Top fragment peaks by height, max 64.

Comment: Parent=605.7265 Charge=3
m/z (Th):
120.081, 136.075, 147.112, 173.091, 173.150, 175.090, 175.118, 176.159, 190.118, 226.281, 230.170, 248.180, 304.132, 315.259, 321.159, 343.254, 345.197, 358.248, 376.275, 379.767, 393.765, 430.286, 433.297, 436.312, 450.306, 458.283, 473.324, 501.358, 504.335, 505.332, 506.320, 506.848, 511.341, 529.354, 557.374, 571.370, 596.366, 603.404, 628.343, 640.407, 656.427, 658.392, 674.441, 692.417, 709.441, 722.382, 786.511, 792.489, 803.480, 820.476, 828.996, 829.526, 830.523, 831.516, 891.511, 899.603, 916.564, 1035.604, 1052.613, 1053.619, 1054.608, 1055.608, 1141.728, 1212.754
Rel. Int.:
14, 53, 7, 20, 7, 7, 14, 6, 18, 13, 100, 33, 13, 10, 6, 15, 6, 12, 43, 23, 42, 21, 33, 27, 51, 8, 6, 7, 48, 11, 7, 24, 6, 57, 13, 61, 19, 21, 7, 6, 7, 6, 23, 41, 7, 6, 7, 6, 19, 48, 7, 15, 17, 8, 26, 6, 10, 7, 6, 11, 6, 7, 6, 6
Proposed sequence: [+229.1629]-K[+229.1629]QALLEAVAGK[+229.1629]
Certainty: 99%
PTMs: a TMT 6/10/11-plex tag on the N-terminus, a TMT 6/10/11-plex tag on K1 and a TMT 6/10/11-plex tag on K11
Chemical formula: C74[13C]12H150N17[15N]3O21
Precursor mass error: -1.2 ppm
Protein: Trafficking protein particle complex subunit 12 (TRAPPC12, Q8WVT3)
Location: 712-722
Species: Homo sapiens
Precursor neutral mass: 1814.158 Da
Ions assigned: whole tag = 230.170 | b2++ = 358.248 | y1+ = 376.275 | b3++ = 393.765 | y2+ = 433.297 | b4++ = 450.306 | y3+ = 504.335 | y8-H2O++ = 506.320 | b5++ = 506.848 | b6++ = 571.370 | y4+ = 603.404 | b8++ = 656.427 | y5+ = 674.441 | b3+ = 786.511 | y6+ = 803.480 | b4+ = 899.603 | y7+ = 916.564 | b6+ = 1141.728 | b7+ = 1212.754

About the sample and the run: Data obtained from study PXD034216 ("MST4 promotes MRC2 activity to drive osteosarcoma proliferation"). The sample is from Homo sapiens. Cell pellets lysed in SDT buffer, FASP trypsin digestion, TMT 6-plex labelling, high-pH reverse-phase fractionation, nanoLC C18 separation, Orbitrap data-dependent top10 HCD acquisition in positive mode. The sample: strain: SaOS-2; material: osteosarcoma cells; tmt mix: MST4 overexpression and empty vector control, three replicates each. Digestion: trypsin. Recorded with HCD fragmentation (instrument: Orbitrap Fusion).